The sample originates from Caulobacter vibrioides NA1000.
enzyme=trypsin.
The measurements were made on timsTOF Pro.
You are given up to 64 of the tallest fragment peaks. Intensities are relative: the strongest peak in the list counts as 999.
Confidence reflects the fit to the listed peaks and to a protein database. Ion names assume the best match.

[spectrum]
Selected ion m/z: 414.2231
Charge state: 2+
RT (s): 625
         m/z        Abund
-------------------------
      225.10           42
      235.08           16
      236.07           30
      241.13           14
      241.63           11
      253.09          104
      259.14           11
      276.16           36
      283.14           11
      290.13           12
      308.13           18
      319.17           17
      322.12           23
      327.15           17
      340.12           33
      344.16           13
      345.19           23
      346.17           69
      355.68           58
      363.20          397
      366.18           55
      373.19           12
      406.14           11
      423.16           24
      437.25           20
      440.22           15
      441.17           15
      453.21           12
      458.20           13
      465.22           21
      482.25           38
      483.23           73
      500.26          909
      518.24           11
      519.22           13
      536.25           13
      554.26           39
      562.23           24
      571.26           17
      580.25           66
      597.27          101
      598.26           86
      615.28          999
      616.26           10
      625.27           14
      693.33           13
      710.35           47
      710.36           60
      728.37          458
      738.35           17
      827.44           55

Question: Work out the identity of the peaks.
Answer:
| m/z | ion |
|---|---|
| 225.10 | internal HS |
| 241.63 | y4-H2O²⁺ |
| 253.09 | internal DH |
| 259.14 | y2-NH3 |
| 276.16 | y2 |
| 322.12 | internal DHS-H2O |
| 340.12 | internal DHS |
| 345.19 | y3-H2O |
| 346.17 | y3-NH3 |
| 355.68 | y6-H2O²⁺ |
| 363.20 | y3 |
| 366.18 | internal LDH |
| 441.17 | internal DHST |
| 453.21 | internal LDHS |
| 482.25 | y4-H2O |
| 483.23 | y4-NH3 |
| 500.26 | y4 |
| 597.27 | y5-H2O |
| 598.26 | y5-NH3 |
| 615.28 | y5 |
| 710.36 | y6-H2O |
| 728.37 | y6 |
| 827.44 | precursor |

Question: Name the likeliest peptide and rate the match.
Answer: VLDHSTR (confident)

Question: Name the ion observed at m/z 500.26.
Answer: At m/z 500.26 the ion is y4, which denotes the last 4 residues (HSTR), charge 1+.

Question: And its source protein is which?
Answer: Small ribosomal subunit protein uS10 (rpsJ, B8H4D3), residues 17 to 23.